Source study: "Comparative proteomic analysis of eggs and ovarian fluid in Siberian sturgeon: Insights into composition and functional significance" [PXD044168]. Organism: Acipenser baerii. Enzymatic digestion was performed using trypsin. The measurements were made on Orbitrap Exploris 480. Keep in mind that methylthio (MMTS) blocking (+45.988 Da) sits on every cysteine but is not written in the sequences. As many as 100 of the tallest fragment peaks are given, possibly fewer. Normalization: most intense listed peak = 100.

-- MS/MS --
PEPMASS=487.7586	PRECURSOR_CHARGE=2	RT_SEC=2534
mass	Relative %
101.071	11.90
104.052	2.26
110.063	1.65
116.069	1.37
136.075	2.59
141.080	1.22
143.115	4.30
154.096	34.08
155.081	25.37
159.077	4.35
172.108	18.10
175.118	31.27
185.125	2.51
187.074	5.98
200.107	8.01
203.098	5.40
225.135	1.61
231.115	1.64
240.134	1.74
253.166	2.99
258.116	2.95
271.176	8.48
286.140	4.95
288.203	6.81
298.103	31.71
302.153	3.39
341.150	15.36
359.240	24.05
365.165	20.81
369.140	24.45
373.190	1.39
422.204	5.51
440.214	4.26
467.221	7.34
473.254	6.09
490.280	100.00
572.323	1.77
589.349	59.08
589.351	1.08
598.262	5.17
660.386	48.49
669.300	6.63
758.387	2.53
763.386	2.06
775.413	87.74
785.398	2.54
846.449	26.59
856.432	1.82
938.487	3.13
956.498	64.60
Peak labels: 175.12 = y1, 288.20 = y2, 359.24 = y3, 490.28 = y4, 589.35 = y5, 660.39 = y6, 775.41 = y7, 846.45 = y8, 271.18 = y2-NH3, 473.25 = y4-NH3, 572.32 = y5-NH3, 758.39 = y7-NH3, 298.10 = b3-NH3, 369.14 = b4-NH3, 467.22 = b5-H2O, 598.26 = b6-H2O, 669.30 = b7-H2O, 101.07 = a1, 172.11 = a2, 231.12 = int(VM), 286.14 = int(DAV), 302.15 = int(AVM), 373.19 = int(AVMA), 104.05 = immonium M
Assignment: QADAVMALR
Assignment confidence: 0.99
PTMs: none; Molecular formula: C40H71N13O13S; Precursor neutral mass: 973.503 Da; Peptide ends: one end was not made by the enzyme